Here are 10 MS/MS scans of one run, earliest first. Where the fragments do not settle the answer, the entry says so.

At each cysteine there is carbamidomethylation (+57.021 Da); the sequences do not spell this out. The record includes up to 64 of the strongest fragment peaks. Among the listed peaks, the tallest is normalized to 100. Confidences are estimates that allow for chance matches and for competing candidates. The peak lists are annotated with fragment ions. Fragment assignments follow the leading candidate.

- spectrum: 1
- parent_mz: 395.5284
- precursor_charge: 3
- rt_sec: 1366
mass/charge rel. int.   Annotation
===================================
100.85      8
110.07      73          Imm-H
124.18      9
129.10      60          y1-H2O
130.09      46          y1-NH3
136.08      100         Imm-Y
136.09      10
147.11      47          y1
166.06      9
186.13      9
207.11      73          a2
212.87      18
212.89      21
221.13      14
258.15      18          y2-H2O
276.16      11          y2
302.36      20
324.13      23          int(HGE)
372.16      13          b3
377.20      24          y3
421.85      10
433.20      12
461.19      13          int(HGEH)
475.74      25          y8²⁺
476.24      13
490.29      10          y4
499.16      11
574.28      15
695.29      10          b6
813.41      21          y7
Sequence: AYHGEHLTEK - firm, 99%
Elemental formula: C52H77N15O17; Intensity explained: 76%; Cleavages seen: 6 of 9; Protein: Small ribosomal subunit protein uS4m (NAM9, P27929); Order not shown by the fragments: A1-Y2, G4-H6

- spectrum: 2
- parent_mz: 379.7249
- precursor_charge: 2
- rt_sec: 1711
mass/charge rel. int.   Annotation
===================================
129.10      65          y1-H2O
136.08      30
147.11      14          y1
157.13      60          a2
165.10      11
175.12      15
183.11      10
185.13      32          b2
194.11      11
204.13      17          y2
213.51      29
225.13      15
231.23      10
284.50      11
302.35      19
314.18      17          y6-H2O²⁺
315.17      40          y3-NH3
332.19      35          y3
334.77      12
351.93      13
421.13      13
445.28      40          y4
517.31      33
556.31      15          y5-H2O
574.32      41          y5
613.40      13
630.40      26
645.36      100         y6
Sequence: IAEIQGK - firm, 99%
Elemental formula: C33H59N9O11; Intensity explained: 64%; Cleavages seen: 6 of 6; Protein: Flavoprotein-like protein YCP4 (YCP4, P25349); Order not shown by the fragments: none

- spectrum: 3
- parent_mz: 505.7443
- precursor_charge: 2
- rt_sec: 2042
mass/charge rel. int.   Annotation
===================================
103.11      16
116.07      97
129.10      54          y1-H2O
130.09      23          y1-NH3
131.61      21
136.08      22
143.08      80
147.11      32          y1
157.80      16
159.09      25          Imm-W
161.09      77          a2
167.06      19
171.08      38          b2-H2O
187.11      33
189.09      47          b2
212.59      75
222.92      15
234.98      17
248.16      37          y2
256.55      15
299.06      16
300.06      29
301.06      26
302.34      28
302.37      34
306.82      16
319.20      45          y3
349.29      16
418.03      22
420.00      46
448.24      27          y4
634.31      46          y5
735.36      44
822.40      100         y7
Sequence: STSTWEATK - firm, 99%
Elemental formula: C43H67N11O17; Intensity explained: 44%; Cleavages seen: 6 of 8; Protein: Protein TED1 (TED1, P40533); Order not shown by the fragments: S1-T2, S3-T4

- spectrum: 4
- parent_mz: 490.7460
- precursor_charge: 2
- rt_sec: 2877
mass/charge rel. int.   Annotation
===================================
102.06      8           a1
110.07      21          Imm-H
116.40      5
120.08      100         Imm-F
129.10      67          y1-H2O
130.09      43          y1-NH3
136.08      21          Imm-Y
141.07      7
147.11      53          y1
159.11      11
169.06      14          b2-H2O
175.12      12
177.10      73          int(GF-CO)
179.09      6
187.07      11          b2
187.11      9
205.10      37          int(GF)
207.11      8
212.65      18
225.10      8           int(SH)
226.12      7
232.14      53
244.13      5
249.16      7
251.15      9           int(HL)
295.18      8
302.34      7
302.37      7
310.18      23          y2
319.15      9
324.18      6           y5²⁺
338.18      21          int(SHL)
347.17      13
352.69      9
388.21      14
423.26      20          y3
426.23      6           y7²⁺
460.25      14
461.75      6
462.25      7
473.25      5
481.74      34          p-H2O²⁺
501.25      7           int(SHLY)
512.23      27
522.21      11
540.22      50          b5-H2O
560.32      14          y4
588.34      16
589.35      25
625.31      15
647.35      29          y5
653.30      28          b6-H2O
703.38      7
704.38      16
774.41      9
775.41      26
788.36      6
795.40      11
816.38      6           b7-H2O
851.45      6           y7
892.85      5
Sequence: EGFSHLYK - firm, 99%
Elemental formula: C46H65N11O13; Intensity explained: 63%; Cleavages seen: 7 of 7; Protein: Mitochondrial 2-oxodicarboxylate carrier 1 (ODC1, Q03028); Order not shown by the fragments: none

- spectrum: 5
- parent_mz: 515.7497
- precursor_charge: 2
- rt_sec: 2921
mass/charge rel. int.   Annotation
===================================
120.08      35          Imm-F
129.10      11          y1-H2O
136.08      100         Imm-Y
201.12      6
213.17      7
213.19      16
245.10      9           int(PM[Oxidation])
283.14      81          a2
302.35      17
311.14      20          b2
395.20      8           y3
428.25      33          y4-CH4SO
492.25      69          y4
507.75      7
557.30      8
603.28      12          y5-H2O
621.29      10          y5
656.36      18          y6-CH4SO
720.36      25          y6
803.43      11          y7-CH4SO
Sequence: YFVEPM[Oxidation]TK - firm, 99%
Elemental formula: C48H71N9O14S; Intensity explained: 88%; Cleavages seen: 4 of 7; Protein: Increased sodium tolerance protein 2 (IST2, P38250); Order not shown by the fragments: Y1-F2, M6-K8

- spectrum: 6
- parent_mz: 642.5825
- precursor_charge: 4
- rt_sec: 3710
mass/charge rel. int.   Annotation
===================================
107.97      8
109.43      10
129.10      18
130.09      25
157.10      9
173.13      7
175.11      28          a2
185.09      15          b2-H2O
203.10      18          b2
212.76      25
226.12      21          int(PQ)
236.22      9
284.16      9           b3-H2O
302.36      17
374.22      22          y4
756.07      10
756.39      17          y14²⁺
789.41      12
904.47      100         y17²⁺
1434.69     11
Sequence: TTVDTNKPQAPIILRDEEGDGAAR - tentative, 60%

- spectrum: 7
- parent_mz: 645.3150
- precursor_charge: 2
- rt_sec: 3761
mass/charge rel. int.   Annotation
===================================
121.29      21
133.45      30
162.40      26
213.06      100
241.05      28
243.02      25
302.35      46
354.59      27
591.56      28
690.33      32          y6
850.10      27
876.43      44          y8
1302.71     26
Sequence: GELNSVDDALEK - tentative, 60%

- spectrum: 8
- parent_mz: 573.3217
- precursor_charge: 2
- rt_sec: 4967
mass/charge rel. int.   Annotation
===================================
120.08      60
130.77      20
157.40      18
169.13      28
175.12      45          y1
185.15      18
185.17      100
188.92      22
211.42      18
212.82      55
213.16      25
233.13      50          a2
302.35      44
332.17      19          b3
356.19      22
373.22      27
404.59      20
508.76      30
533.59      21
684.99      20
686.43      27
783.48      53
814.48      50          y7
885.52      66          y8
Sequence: M[Oxidation]LALADNILR - good, 90%
Elemental formula: C49H88N14O15S; Intensity explained: 27%; Cleavages seen: 3 of 9; Protein: Non-classical export protein 2 (NCE102, Q12207); Order not shown by the fragments: M1-L2, L4-L9

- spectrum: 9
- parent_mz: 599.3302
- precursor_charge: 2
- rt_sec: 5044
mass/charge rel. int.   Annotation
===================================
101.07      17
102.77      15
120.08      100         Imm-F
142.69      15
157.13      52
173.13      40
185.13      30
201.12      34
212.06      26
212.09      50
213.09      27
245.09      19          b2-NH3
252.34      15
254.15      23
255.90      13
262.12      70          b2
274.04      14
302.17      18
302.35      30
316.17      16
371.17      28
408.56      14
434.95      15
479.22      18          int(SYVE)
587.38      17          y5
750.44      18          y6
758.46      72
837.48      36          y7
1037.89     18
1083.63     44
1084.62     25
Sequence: FNVSYVEVIK - good, 90%
Elemental formula: C57H88N12O16; Intensity explained: 30%; Cleavages seen: 4 of 9; Protein: Vacuolar v-SNARE NYV1 (NYV1, Q12255); Order not shown by the fragments: F1-N2, V6-K10

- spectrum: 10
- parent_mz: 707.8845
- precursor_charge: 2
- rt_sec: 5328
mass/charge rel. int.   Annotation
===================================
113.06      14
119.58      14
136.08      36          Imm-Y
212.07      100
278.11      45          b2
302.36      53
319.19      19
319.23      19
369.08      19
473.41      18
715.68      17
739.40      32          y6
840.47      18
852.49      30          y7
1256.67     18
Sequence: YNLTAIGAHIWR - good, 90%
Elemental formula: C66H99N19O16; Intensity explained: 32%; Cleavages seen: 3 of 11; Protein: Large ribosomal subunit protein mL38 (MRPL35, Q06678); Order not shown by the fragments: Y1-N2, L3-A5, G7-R12

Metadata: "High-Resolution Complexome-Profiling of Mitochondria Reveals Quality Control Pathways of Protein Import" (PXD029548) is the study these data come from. Sampled organism(s): Saccharomyces cerevisiae. Mitochondria (1 mg) isolated by differential centrifugation, solubilised in 1% digitonin, separated by blue native gradient PAGE, cryo-sliced (300 µm); slices digested and analysed by LC-MS/MS on an Orbitrap Exploris 480. The sample: material: isolated mitochondria; extract: digitonin-solubilised protein complexes, blue native gel slice; fraction: gel slice 113. For digestion, trypsin was used. Instrument for these spectra: Orbitrap Exploris 480.